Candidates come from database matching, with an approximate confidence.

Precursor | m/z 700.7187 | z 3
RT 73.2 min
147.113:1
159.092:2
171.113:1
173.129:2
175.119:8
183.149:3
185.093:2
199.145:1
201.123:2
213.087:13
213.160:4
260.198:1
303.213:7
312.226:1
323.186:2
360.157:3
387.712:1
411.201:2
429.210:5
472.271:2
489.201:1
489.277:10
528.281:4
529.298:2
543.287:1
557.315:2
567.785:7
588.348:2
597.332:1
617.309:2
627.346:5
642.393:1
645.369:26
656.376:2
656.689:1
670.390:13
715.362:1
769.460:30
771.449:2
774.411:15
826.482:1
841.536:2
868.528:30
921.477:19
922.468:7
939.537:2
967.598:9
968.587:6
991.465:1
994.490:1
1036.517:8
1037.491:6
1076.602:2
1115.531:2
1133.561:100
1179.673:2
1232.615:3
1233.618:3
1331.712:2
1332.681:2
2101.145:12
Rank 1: KIEWLVVVPDFEGVGEKR
Probability: 0.99
Next best: none close
Modified residues: none; Chemical formula: C98H154N24O27; Calculated monoisotopic mass: 2099.1415 Da; Mass error: -3.5 ppm; Intensity explained: 82%; Backbone bonds with an ion: 13 of 17; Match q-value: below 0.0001; Protein's organism: Sordaria macrospora; Measured neutral mass: 2099.134 Da
Peak annotations:
imm. W 159.092
y_1 175.119
int PD-CO 185.093
int VV 199.145
int PD 213.087
int LV 213.160
y_2 303.213
int LVV 312.226
y_6 2+ 323.186
int PDF 360.157
y_7 2+ 387.712
int IEW-H2O 411.201
int IEW 429.210
int PDFE 489.201
y_4 489.277
int EWLV 528.281
b_4 557.315
y_5 588.348
y_6-H2O 627.346
a_5 642.393
y_6 645.369
b_5 670.390
b_6 769.460
y_7 774.411
b_7 868.528
y_8 921.477
b_8 967.598
y_9 1036.517
y_10-H2O 1115.531
y_10 1133.561
b_10 1179.673
y_11 1232.615
y_11 13C 1233.618
y_12 1331.712

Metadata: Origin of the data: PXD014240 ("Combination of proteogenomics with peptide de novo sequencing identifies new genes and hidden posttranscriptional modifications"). The sample comes from Sordaria macrospora. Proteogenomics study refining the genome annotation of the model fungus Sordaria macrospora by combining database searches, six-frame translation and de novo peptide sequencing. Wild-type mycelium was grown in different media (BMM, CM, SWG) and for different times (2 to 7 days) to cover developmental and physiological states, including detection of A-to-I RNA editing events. The proteins were cleaved with trypsin.